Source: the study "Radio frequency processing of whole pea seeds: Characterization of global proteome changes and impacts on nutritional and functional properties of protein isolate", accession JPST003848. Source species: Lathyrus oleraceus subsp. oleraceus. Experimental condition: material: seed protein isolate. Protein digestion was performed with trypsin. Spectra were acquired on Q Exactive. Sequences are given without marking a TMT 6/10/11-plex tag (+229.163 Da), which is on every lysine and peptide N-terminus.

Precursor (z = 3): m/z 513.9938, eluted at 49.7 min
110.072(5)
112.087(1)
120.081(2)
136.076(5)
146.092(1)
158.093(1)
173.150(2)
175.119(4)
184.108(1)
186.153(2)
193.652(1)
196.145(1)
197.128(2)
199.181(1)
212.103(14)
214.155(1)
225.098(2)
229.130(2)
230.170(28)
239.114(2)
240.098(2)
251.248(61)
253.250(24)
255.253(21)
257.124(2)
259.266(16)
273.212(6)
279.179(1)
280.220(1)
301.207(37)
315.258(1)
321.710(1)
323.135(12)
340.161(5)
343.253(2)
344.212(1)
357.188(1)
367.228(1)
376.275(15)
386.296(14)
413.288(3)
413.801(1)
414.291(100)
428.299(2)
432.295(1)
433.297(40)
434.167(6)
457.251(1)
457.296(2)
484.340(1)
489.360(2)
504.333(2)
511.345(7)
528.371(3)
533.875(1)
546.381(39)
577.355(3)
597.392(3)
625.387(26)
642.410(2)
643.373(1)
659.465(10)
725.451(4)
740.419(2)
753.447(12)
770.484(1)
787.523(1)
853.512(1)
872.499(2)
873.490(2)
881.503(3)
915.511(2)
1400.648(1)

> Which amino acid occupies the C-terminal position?
Residue: lysine (K).

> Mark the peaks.
y1 +K 376.28, y2 +G 433.30, y3 +I 546.38, y4 +I 659.47, y5 +Q 787.52, b1 +A 301.21, b2 +I 414.29, b3 +P 511.35, b4 +N 625.39, b5 +Q 753.45, b6 +Q 881.50, y3-H2O 528.37, a1 273.21, a2 386.30, a4 597.39, a5 725.45, a6 853.51, parent²⁺ 770.48, int PN-CO 184.11, int PN 212.10, int QQ-CO 229.13, int QQ 257.12, int PNQ 340.16, tag ion 230.17

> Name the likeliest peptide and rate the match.
AIPNQQIIGK
Certainty: near certain, 99%
Could also be: -

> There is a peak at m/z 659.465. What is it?
The peak at m/z 659.465 is assigned to y4, which represents the last 4 residues (IIGK), charge 1+.

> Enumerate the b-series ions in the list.
b1, b2, b3, b4, b5 and b6.

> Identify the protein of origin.
Multiprotein-bridging factor 1b (KIW84_073652, A0A9D4VPH8, Pisum sativum), residues 154 to 163 (not unique: other genes encoding it, 1).

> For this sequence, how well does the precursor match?
Since the calculated m/z is 513.9923, the error works out to +3.0 ppm.